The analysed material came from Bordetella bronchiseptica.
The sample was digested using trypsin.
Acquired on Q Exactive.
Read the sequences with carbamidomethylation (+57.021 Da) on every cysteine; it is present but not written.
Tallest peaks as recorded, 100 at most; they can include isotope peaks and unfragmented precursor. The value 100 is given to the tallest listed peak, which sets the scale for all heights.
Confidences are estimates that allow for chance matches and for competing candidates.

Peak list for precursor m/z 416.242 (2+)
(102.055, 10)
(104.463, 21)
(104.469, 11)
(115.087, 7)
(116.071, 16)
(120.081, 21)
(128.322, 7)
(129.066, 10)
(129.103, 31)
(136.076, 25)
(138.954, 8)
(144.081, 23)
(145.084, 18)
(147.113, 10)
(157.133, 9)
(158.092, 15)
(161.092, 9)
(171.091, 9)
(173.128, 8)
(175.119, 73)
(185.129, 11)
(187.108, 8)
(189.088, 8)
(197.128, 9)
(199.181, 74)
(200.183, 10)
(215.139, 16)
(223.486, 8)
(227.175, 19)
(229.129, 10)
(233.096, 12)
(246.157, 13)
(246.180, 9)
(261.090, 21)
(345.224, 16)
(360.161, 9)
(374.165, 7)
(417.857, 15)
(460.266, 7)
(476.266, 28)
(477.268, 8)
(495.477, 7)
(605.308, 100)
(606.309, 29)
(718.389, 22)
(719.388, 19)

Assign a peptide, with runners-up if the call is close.
LLEMVAR
Probability correct: 0.99

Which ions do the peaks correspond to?
175.119 y1 +R, 246.157 y2 +A, 345.224 y3 +V, 476.266 y4 +M, 605.308 y5 +E, 718.389 y6 +L, 227.175 b2 +LL, 158.092 y1-17, 229.129 y2-17, 199.181 a2, 233.096 int. EM-28, 261.090 int. EM, 360.161 int. EMV, 102.055 imm E, 200.183 a2 isotope, 477.268 y4 isotope, 606.309 y5 isotope, 719.388 y6 isotope

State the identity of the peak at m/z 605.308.
m/z 605.308 represents y5, namely the last 5 residues (EMVAR), charge 1+.

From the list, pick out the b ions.
b2.

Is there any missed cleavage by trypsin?
No.

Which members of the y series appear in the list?
y1, y2, y3, y4, y5 and y6.